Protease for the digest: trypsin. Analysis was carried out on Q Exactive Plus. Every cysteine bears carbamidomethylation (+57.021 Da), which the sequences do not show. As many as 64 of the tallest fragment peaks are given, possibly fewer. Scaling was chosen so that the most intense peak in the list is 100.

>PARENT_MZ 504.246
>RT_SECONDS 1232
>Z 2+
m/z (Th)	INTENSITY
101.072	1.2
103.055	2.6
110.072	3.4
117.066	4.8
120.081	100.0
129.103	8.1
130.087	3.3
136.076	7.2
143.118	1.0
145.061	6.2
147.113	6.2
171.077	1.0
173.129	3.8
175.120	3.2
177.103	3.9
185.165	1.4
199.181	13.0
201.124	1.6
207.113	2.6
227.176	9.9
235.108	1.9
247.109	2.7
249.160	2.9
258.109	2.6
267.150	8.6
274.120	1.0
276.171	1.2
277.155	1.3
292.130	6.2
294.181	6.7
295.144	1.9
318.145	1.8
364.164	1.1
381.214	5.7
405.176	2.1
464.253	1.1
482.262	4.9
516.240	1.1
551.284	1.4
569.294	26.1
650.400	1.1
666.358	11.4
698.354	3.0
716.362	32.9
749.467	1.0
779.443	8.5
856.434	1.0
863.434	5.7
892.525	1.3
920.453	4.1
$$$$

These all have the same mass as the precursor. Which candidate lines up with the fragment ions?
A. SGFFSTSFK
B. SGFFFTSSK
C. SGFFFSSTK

A, which is SGFFSTSFK.

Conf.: very high
Fragment annotation: 117.07 a2+, 120.08 Imm-F, 129.10 y1-H2O+, 130.09 y1-NH3+, 145.06 b2+, 147.11 y1+, 207.11 internal FS-CO, 235.11 internal FS, 267.15 internal FF-CO, 274.12 b3-H2O+, 276.17 y2-H2O+, 277.16 y2-NH3+, 292.13 b3+, 294.18 y2+, 295.14 internal FF, 381.21 y3+, 464.25 y4-H2O+, 482.26 y4+, 551.28 y5-H2O+, 569.29 y5+, 698.35 y6-H2O+, 716.36 y6+, 863.43 y7+, 920.45 y8+